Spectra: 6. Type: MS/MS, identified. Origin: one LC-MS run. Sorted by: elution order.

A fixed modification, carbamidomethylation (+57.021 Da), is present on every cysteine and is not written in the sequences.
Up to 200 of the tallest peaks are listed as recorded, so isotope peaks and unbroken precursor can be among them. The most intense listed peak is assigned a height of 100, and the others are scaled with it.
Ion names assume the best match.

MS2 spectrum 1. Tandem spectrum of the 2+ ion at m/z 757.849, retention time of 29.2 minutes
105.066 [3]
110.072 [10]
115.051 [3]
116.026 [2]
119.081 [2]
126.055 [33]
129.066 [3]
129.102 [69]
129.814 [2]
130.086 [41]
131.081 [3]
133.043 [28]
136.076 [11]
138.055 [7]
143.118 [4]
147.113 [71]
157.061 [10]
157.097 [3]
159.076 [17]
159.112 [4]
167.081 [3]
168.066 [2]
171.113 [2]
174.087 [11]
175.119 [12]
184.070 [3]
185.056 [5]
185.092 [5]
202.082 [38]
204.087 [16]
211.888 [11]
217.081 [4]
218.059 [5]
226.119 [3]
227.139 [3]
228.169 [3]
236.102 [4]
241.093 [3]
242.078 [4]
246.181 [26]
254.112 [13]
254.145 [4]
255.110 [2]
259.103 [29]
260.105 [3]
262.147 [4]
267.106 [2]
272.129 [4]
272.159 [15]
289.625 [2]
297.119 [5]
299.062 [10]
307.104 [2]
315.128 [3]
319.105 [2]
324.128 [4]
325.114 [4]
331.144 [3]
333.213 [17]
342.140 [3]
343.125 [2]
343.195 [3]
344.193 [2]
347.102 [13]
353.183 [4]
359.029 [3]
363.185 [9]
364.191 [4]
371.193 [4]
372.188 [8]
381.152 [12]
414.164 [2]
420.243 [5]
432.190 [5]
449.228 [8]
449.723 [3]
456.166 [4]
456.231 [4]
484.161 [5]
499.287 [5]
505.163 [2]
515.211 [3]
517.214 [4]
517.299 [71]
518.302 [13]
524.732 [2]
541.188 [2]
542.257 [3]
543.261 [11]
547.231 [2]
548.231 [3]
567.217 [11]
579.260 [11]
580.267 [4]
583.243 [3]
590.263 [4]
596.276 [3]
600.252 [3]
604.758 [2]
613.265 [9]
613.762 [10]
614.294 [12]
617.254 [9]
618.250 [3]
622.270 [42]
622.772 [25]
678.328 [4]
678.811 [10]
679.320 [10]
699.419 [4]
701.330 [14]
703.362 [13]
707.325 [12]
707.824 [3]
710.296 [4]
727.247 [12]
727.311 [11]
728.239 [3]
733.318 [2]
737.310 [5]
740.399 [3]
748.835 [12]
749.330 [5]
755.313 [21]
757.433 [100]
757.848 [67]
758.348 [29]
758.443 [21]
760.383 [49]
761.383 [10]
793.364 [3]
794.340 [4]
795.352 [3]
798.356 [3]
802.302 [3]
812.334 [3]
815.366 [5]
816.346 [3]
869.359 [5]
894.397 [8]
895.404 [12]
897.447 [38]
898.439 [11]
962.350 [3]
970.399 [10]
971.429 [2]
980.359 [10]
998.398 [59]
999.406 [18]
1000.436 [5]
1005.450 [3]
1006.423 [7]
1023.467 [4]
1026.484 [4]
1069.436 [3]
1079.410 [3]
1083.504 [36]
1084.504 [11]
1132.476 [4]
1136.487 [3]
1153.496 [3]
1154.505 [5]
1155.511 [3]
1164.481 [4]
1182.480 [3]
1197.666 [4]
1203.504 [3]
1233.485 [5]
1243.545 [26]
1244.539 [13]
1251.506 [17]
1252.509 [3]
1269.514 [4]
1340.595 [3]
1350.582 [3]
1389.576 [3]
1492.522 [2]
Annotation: [(110.072, "immonium H"), (115.051, "int. GG"), (129.102, "y1-H2O"), (130.086, "y1-NH3"), (131.081, "a2"), (133.043, "immonium C(cam)"), (143.118, "int. GI-CO"), (147.113, "y1"), (157.097, "int. PS-CO"), (159.076, "b2"), (167.081, "int. PS-H2O"), (171.113, "int. GI"), (185.092, "int. PS"), (218.059, "int. CG"), (228.169, "y2-H2O"), (246.181, "y2"), (272.159, "b3"), (324.128, "int. GEH"), (331.144, "int. GIC"), (333.213, "y3"), (347.102, "int. CGE"), (371.193, "int. PSSV"), (381.152, "int. GEHG"), (420.243, "y4"), (432.190, "b4"), (449.228, "y9++"), (484.161, "int. CGEH"), (499.287, "y5-H2O"), (517.299, "y5"), (518.302, "y5 isotope"), (542.257, "y11++"), (548.231, "b11++"), (590.263, "a6"), (613.265, "y12-H2O++"), (613.762, "y12-NH3++"), (618.250, "b6"), (622.270, "y12++"), (622.772, "y12++ isotope"), (678.811, "y13++"), (703.362, "y7"), (707.325, "y14++"), (707.824, "y14++ isotope"), (737.310, "b7-H2O"), (748.835, "p-H2O++"), (749.330, "p-H2O++ isotope"), (755.313, "b7"), (757.848, "p++"), (758.348, "p++ isotope"), (760.383, "y8"), (761.383, "y8 isotope"), (812.334, "b8"), (869.359, "b9"), (897.447, "y9"), (970.399, "a10"), (998.398, "b10"), (999.406, "b10 isotope"), (1026.484, "y10"), (1083.504, "y11"), (1084.504, "y11 isotope"), (1164.481, "b12-H2O"), (1182.480, "b12"), (1243.545, "y12"), (1244.539, "y12 isotope"), (1251.506, "b13-H2O"), (1252.509, "b13-H2O isotope"), (1269.514, "b13"), (1350.582, "b14-H2O")]
Shortlist: {"TGICGEHGGEPSSVK": "firm"}
Explained intensity: 59%

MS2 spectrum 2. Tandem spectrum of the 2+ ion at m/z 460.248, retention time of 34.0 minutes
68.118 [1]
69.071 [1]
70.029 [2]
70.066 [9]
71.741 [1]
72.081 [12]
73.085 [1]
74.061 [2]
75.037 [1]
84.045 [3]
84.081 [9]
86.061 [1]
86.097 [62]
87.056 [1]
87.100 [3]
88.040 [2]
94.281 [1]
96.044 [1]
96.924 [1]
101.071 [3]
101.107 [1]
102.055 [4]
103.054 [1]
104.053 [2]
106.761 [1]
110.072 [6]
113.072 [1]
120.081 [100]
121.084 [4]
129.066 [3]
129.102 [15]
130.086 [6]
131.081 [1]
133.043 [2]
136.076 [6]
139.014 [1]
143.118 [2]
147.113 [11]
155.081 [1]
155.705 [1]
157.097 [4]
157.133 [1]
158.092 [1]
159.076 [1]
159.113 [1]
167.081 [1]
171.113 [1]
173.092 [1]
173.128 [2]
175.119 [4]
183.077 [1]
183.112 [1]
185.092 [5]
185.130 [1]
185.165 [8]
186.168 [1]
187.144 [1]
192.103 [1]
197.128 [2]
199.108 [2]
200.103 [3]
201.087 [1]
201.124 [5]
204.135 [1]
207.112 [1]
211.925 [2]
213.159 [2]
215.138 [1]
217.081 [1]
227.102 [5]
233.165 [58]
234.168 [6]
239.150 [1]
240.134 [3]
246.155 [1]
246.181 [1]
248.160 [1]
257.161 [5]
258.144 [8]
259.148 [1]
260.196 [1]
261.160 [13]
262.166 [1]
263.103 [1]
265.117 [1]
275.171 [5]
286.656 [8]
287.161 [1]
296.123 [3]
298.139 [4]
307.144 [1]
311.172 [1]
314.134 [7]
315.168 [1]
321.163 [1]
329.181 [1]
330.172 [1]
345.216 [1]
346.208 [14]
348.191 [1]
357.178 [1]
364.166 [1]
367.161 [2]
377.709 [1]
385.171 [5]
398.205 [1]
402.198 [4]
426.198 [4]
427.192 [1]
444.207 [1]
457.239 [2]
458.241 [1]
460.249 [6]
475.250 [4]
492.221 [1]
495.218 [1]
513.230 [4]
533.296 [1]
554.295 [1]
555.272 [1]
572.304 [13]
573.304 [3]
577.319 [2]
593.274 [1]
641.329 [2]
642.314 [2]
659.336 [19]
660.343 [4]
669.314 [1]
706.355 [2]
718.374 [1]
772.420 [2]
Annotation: [(70.066, "immonium P"), (84.045, "immonium E-H2O"), (84.081, "immonium K-NH3"), (86.097, "immonium L/I"), (87.100, "immonium L/I isotope"), (101.071, "immonium Q"), (101.107, "immonium K"), (102.055, "immonium E"), (120.081, "immonium F"), (121.084, "immonium F isotope"), (129.102, "y1-H2O"), (130.086, "y1-NH3"), (147.113, "y1"), (157.097, "int. SP-CO"), (167.081, "int. SP-H2O"), (173.092, "int. EA-CO"), (173.128, "int. LS-CO"), (183.077, "int. EA-H2O"), (183.112, "int. LS-H2O"), (185.092, "int. SP"), (199.108, "int. PE-CO"), (200.103, "int. AQ"), (201.087, "int. EA"), (201.124, "int. LS"), (227.102, "int. PE"), (233.165, "a2"), (234.168, "a2 isotope"), (257.161, "y2-H2O"), (258.144, "y2-NH3"), (259.148, "y2-NH3 isotope"), (261.160, "b2"), (275.171, "y2"), (286.656, "y5++"), (287.161, "y5++ isotope"), (296.123, "int. SPE-H2O"), (298.139, "int. PEA"), (314.134, "int. SPE"), (321.163, "y6-H2O++"), (329.181, "y3-NH3"), (330.172, "y6++"), (346.208, "y3"), (348.191, "b3"), (377.709, "y7-H2O++"), (385.171, "int. SPEA"), (426.198, "int. PEAQ"), (457.239, "y4-H2O"), (458.241, "y4-H2O isotope"), (460.249, "p++"), (475.250, "y4"), (554.295, "y5-H2O"), (555.272, "y5-NH3"), (572.304, "y5"), (573.304, "y5 isotope"), (641.329, "y6-H2O"), (642.314, "y6-NH3"), (659.336, "y6"), (660.343, "y6 isotope"), (772.420, "y7")]
Shortlist: {"FLSPEAQK": "firm"}
Explained intensity: 82%

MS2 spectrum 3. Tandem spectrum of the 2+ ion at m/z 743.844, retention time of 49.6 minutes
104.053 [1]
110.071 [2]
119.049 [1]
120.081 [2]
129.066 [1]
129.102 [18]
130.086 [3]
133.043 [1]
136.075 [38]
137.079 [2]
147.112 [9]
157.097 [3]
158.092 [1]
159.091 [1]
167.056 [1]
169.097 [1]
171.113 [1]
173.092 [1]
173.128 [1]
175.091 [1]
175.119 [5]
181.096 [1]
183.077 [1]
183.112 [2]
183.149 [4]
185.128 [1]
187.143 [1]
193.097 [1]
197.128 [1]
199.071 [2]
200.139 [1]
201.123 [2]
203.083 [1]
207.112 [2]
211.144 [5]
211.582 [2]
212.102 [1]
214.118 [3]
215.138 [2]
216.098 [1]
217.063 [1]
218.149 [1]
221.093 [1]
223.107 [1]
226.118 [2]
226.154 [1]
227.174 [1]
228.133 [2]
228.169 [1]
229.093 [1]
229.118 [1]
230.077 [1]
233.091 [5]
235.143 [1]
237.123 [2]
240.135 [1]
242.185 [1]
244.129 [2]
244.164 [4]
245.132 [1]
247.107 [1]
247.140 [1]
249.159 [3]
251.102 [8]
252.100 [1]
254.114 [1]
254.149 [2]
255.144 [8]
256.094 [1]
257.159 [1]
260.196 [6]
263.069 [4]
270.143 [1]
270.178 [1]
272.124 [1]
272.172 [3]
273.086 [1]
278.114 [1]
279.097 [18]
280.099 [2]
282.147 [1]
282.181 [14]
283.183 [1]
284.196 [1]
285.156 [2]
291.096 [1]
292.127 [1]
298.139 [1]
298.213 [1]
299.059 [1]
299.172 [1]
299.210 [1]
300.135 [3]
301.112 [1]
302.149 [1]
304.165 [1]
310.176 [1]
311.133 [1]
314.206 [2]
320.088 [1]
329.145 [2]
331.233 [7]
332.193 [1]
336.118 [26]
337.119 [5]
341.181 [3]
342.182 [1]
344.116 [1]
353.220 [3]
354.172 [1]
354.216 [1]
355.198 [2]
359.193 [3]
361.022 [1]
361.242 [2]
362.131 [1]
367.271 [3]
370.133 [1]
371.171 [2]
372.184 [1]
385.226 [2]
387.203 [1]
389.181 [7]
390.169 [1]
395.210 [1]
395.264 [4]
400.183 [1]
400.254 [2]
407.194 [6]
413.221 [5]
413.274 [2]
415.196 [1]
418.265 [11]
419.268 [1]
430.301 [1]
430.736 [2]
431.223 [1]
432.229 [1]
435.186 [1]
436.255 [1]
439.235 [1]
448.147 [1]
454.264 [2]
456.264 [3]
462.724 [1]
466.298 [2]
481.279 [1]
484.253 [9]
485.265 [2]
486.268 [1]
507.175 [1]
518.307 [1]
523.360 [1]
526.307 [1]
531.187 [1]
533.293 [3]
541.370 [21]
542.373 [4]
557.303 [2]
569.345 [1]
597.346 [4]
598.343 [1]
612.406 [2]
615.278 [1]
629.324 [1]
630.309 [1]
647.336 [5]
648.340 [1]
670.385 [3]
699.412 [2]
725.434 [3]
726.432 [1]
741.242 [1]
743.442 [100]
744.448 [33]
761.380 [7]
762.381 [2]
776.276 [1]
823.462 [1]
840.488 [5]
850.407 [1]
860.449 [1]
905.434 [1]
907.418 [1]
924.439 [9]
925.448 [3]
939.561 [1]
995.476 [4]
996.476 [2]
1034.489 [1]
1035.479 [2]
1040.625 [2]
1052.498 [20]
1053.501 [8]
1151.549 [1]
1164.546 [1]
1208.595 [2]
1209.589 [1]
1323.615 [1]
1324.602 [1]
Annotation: [(129.066, "int. GA"), (129.102, "y1-H2O"), (130.086, "y1-NH3"), (136.075, "immonium Y"), (137.079, "immonium Y isotope"), (147.112, "y1"), (157.097, "int. GV"), (187.143, "int. TL-CO"), (197.128, "int. TL-H2O"), (214.118, "int. GVG"), (215.138, "int. TL"), (228.133, "int. VGA"), (229.093, "int. NN"), (230.077, "int. ND"), (242.185, "y2-H2O"), (251.102, "a2"), (260.196, "y2"), (272.124, "int. DGV"), (278.114, "int. YN"), (279.097, "b2"), (280.099, "b2 isotope"), (285.156, "int. GVGA"), (292.127, "int. GAY"), (329.145, "int. DGVG"), (336.118, "b3"), (337.119, "b3 isotope"), (361.242, "y3"), (372.184, "y7-H2O++"), (400.254, "y4-H2O"), (407.194, "a4"), (418.265, "y4"), (419.268, "y4 isotope"), (435.186, "b4"), (462.724, "y8++"), (533.293, "y5"), (629.324, "y6-H2O"), (630.309, "y6-NH3"), (647.336, "y6"), (648.340, "y6 isotope"), (761.380, "y7"), (762.381, "y7 isotope"), (907.418, "y8-NH3"), (924.439, "y8"), (925.448, "y8 isotope"), (995.476, "y9"), (996.476, "y9 isotope"), (1034.489, "y10-H2O"), (1035.479, "y10-NH3"), (1052.498, "y10"), (1053.501, "y10 isotope"), (1208.595, "y12"), (1209.589, "y12 isotope"), (1323.615, "y13")]
Shortlist: {"YDGVGAYNNDGTLK": "firm"}
Explained intensity: 39%

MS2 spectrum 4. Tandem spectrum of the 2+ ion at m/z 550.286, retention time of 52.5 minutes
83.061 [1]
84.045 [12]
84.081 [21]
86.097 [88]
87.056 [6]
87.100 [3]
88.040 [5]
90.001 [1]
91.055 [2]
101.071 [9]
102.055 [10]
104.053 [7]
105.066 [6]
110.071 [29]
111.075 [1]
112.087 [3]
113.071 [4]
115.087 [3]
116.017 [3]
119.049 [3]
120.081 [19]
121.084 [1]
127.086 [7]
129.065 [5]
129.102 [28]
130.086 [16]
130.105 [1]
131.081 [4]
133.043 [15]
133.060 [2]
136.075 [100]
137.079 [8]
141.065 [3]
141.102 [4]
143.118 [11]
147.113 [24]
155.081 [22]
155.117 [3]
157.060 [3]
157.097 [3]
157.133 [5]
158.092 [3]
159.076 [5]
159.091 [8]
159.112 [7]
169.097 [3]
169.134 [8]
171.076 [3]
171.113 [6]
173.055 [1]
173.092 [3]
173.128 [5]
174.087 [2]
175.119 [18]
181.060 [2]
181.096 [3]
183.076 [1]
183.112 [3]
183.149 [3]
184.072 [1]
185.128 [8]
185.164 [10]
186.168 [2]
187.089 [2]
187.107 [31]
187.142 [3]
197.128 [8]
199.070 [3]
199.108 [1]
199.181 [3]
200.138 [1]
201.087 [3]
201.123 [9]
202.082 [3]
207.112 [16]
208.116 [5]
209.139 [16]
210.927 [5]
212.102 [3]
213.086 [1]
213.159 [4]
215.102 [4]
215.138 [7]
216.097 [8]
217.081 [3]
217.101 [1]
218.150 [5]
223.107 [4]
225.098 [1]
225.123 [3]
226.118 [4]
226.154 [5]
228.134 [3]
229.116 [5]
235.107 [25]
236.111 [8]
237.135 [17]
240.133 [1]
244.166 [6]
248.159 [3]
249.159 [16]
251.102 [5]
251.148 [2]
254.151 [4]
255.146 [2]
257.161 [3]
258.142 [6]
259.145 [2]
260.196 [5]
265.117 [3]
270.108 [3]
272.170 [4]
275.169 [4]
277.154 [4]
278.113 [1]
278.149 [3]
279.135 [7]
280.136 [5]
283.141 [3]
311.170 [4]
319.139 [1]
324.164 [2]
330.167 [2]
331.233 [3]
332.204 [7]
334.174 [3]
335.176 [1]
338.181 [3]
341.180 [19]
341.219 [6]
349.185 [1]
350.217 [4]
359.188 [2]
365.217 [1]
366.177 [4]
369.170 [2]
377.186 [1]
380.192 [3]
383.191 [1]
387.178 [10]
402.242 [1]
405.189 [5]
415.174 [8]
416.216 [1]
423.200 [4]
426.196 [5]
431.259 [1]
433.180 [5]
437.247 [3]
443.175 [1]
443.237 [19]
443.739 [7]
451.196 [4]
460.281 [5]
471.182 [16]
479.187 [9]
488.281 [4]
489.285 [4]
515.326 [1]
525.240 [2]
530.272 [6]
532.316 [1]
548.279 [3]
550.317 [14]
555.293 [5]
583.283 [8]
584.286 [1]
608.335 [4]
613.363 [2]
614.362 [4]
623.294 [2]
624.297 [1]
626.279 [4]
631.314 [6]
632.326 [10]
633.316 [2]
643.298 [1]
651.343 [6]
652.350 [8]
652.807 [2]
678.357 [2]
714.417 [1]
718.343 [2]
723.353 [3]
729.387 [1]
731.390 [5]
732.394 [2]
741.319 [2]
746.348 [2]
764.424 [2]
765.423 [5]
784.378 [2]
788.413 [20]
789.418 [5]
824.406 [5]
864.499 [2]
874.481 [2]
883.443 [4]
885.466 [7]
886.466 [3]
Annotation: [(84.045, "immonium E-H2O"), (84.081, "immonium K-NH3"), (86.097, "immonium L/I"), (87.100, "immonium L/I isotope"), (88.040, "a1"), (102.055, "immonium E"), (129.102, "y1-H2O"), (130.086, "y1-NH3"), (130.105, "y1-H2O isotope"), (147.113, "y1"), (187.107, "a2"), (215.102, "b2"), (254.151, "int. VPG"), (260.196, "y2"), (311.170, "int. PGVG"), (331.233, "y3"), (341.180, "a4"), (369.170, "b4"), (426.196, "int. PGVGD"), (443.237, "y9++"), (443.739, "y9++ isotope"), (460.281, "y4"), (632.326, "y6"), (731.390, "y7"), (732.394, "y7 isotope"), (788.413, "y8"), (789.418, "y8 isotope"), (885.466, "y9"), (886.466, "y9 isotope")]
Shortlist: {"DVPGVGDEALK": "firm"}
Explained intensity: 29%

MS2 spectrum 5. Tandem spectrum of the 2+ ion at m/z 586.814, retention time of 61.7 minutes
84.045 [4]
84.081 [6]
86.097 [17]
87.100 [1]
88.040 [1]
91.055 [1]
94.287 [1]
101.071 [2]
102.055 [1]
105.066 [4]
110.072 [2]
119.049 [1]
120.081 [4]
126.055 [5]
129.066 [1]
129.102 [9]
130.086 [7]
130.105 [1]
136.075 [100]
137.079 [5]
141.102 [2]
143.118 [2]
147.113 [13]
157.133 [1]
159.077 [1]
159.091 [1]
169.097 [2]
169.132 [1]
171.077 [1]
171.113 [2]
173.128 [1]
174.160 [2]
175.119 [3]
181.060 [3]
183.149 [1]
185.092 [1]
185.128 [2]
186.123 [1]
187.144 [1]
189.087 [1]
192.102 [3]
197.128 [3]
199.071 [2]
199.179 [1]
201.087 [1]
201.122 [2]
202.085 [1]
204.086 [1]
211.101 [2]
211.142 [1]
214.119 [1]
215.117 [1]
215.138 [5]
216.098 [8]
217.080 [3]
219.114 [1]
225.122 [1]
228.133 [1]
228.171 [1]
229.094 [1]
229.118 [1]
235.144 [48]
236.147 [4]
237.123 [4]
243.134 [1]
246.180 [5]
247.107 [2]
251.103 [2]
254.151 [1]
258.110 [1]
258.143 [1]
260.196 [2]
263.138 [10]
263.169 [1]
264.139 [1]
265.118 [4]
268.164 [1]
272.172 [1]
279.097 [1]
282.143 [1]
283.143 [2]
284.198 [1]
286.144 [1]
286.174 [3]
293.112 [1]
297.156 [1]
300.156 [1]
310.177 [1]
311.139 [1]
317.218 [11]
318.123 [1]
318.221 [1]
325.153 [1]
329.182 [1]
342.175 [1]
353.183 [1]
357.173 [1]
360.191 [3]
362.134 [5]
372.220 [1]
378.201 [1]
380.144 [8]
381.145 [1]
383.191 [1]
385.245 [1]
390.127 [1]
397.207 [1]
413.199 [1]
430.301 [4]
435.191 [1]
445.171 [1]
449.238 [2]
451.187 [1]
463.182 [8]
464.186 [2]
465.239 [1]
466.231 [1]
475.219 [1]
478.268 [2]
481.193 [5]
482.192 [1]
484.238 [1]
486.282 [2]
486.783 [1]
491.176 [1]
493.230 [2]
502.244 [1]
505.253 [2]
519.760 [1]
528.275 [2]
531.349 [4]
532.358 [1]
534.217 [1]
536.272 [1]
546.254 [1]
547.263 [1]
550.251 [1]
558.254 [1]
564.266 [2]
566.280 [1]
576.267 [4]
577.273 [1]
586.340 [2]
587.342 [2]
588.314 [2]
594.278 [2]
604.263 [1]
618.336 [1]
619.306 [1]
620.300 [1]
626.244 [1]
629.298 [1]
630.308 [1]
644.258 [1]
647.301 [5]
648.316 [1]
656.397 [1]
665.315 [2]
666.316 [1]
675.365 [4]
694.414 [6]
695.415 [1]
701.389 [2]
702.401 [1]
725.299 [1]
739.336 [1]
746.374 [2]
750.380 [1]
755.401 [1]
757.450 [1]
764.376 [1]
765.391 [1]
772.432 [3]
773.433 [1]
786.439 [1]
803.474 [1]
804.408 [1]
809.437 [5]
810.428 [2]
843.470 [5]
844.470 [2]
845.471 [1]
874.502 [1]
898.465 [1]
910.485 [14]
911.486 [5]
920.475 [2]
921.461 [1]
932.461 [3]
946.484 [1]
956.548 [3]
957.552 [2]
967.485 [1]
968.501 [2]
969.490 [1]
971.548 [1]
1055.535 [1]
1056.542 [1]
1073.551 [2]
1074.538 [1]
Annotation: [(84.081, "immonium K-NH3"), (86.097, "immonium L/I"), (87.100, "immonium L/I isotope"), (88.040, "immonium D"), (129.102, "y1-H2O"), (130.086, "y1-NH3"), (130.105, "y1-H2O isotope"), (136.075, "immonium Y"), (137.079, "immonium Y isotope"), (143.118, "int. AV-CO"), (147.113, "y1"), (157.133, "int. IA-CO"), (171.113, "int. AV"), (185.128, "int. IA"), (187.144, "int. TI-CO"), (189.087, "int. TD-CO"), (197.128, "int. TI-H2O"), (199.071, "int. TD-H2O"), (215.138, "int. TI"), (217.080, "int. TD"), (228.171, "y2-H2O"), (235.144, "a2"), (236.147, "a2 isotope"), (237.123, "int. YT-CO"), (246.180, "y2"), (247.107, "int. YT-H2O"), (251.103, "int. DY-CO"), (263.138, "b2"), (264.139, "b2 isotope"), (265.118, "int. YT"), (268.164, "int. TIA-H2O"), (279.097, "int. DY"), (284.198, "int. IAV"), (286.174, "int. TIA"), (317.218, "y3"), (318.221, "y3 isotope"), (360.191, "int. YTI-H2O"), (362.134, "int. YTD-H2O"), (378.201, "int. YTI"), (380.144, "int. YTD"), (381.145, "int. YTD isotope"), (385.245, "int. TIAV"), (430.301, "y4"), (449.238, "int. YTIA"), (481.193, "int. TDYT"), (482.192, "int. TDYT isotope"), (493.230, "int. DYTI"), (528.275, "y9-H2O++"), (531.349, "y5"), (694.414, "y6"), (695.415, "y6 isotope"), (809.437, "y7"), (910.485, "y8"), (911.486, "y8 isotope"), (1055.535, "y9-H2O"), (1056.542, "y9-H2O isotope"), (1073.551, "y9")]
Shortlist: {"VYTDYTIAVK": "firm"}
Explained intensity: 66%
Probable co-eluting peptide: ELGAEGIGLCR (2+), giving y1 175.119, b2 243.134, b3 300.156, y4 505.253, y5 618.336, y9 932.461

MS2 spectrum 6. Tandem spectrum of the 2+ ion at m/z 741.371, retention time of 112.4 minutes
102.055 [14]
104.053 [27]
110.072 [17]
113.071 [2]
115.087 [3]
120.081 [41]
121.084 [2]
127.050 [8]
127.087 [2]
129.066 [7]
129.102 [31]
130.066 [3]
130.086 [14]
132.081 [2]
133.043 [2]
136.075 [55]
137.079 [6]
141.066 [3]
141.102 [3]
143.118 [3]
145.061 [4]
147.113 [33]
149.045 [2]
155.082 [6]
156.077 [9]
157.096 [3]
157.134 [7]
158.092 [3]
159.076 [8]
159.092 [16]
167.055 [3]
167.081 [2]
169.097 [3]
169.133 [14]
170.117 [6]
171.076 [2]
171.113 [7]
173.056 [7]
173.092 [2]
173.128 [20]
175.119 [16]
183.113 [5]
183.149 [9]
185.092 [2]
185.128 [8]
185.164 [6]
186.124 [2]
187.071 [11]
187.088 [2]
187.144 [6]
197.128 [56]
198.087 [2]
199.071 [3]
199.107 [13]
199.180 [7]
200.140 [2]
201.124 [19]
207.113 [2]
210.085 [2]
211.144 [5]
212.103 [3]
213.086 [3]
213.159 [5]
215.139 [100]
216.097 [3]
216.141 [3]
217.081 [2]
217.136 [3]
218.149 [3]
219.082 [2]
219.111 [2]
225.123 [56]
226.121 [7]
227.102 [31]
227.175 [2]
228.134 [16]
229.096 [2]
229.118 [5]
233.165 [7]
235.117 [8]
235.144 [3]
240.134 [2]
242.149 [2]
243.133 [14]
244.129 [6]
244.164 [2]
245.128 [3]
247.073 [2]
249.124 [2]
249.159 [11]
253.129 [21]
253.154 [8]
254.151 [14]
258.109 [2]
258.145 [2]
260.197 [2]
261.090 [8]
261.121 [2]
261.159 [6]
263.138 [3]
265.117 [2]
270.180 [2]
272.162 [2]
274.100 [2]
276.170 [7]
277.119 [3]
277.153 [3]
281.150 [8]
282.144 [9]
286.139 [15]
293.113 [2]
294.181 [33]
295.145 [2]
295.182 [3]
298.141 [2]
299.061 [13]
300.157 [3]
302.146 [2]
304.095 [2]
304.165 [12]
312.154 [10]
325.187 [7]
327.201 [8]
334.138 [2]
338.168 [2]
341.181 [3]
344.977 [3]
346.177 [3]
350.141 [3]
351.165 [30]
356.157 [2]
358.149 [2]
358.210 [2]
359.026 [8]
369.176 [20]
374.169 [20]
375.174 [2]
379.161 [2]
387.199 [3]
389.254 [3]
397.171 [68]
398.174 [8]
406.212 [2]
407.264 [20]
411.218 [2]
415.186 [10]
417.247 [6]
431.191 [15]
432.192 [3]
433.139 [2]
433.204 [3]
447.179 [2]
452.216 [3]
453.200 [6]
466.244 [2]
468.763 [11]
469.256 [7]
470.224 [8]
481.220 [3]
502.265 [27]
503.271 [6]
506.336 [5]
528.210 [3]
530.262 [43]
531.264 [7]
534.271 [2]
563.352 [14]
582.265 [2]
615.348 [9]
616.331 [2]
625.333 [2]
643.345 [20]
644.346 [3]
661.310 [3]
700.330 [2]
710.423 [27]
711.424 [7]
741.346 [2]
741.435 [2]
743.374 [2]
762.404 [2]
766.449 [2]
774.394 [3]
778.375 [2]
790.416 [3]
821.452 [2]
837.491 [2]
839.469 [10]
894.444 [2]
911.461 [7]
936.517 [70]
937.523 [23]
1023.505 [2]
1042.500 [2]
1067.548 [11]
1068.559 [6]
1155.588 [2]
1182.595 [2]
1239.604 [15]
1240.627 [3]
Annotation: [(102.055, "a1"), (104.053, "immonium M"), (120.081, "immonium F"), (121.084, "immonium F isotope"), (129.102, "y1-H2O"), (130.086, "y1-NH3"), (143.118, "int. LG-CO"), (145.061, "int. GD-CO"), (147.113, "y1"), (157.096, "int. GV"), (171.113, "int. LG"), (173.056, "int. GD"), (185.164, "int. VI-CO"), (199.107, "int. PE-CO"), (213.159, "int. VI"), (215.139, "a2"), (216.141, "a2 isotope"), (219.082, "int. DM-CO"), (225.123, "b2-H2O"), (227.102, "int. PE"), (233.165, "int. IF-CO"), (243.133, "b2"), (247.073, "int. DM"), (249.124, "int. EF-CO"), (261.159, "int. IF"), (270.180, "int. GVI"), (272.162, "a3"), (276.170, "y2-H2O"), (277.119, "int. EF"), (277.153, "y2-NH3"), (282.144, "b3-H2O"), (286.139, "int. LGD"), (294.181, "y2"), (295.182, "y2 isotope"), (300.157, "b3"), (304.095, "int. GDM"), (304.165, "int. FGV"), (334.138, "int. EFG"), (356.157, "int. PEF-H2O"), (374.169, "int. PEF"), (375.174, "int. PEF isotope"), (389.254, "y3-H2O"), (397.171, "b4-H2O"), (398.174, "b4-H2O isotope"), (407.264, "y3"), (415.186, "b4"), (417.247, "int. FGVI"), (431.191, "int. PEFG"), (432.192, "int. PEFG isotope"), (433.204, "int. EFGV"), (468.763, "y8++"), (506.336, "y4"), (528.210, "b5-H2O"), (530.262, "int. PEFGV"), (531.264, "int. PEFGV isotope"), (563.352, "y5"), (643.345, "int. PEFGVI"), (644.346, "int. PEFGVI isotope"), (710.423, "y6"), (711.424, "y6 isotope"), (821.452, "y7-H2O"), (839.469, "y7"), (936.517, "y8"), (937.523, "y8 isotope"), (1067.548, "y9"), (1068.559, "y9 isotope"), (1182.595, "y10"), (1239.604, "y11")]
Shortlist: {"ELGDMPEFGVIFK": "firm"}
Explained intensity: 55%

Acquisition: Recorded for this sample: organism: human gut metagenome; material: feces. Proteins were digested with trypsin. Measurements were performed with Q Exactive HF as the instrument.